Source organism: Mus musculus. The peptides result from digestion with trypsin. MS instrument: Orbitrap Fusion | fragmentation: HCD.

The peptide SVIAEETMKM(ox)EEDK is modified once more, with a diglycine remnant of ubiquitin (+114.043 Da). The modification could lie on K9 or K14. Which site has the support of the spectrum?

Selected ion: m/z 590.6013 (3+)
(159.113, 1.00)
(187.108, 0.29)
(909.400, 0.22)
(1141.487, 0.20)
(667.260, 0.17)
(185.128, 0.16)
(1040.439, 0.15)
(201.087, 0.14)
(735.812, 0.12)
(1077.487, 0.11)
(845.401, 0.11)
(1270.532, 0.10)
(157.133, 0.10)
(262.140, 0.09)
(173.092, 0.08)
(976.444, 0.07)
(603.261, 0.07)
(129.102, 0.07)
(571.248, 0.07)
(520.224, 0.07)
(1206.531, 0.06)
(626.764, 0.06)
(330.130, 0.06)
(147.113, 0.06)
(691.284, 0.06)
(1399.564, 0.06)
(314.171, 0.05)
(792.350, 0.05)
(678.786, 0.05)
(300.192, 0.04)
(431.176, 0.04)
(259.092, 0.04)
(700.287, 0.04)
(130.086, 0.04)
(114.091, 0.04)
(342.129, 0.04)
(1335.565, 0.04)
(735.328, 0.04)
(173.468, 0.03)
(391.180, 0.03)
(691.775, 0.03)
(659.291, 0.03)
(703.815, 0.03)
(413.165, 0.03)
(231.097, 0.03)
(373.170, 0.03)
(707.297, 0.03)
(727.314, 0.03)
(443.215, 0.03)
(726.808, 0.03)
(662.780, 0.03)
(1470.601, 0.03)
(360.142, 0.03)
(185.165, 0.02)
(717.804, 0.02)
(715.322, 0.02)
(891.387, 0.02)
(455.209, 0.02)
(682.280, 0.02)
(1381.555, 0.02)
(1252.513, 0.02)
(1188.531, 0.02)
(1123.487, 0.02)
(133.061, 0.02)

The peptide is SVIAEETMK(gg)M(ox)EEDK; the site is K9. Localization to K9 is in line with y2 at 262.140, y4 at 520.224 and y5 at 667.260; localization to K14 is not.

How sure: 0.99
Marked peaks:
129.10  y1-H2O
130.09  y1-NH3
147.11  y1
157.13  IA-CO internal
159.11  a2
173.09  AE-CO internal
185.13  IA internal
187.11  b2
201.09  AE internal
231.10  ET internal
259.09  EE internal
262.14  y2
300.19  b3
314.17  IAE internal
330.13  AEE internal
342.13  EET-H2O internal
360.14  EET internal
373.17  y3-H2O
391.18  y3
431.18  AEET internal
443.22  IAEE internal
455.21  y6 2+
520.22  y4
571.25  y8 2+
603.26  y5-CH4SO
626.76  y9-H2O 2+
667.26  y5
691.28  y10-H2O 2+
691.78  y10-NH3 2+
700.29  y10 2+
726.81  y11-H2O 2+
727.31  y11-H2O 2+ isotope
735.81  y11 2+
792.35  y12 2+
845.40  y6-CH4SO
891.39  y6-H2O
909.40  y6
976.44  y7-CH4SO
1040.44  y7
1077.49  y8-CH4SO
1123.49  y8-H2O
1141.49  y8
1206.53  y9-CH4SO
1252.51  y9-H2O
1270.53  y9
1335.57  y10-CH4SO
1381.56  y10-H2O
1399.56  y10
1470.60  y11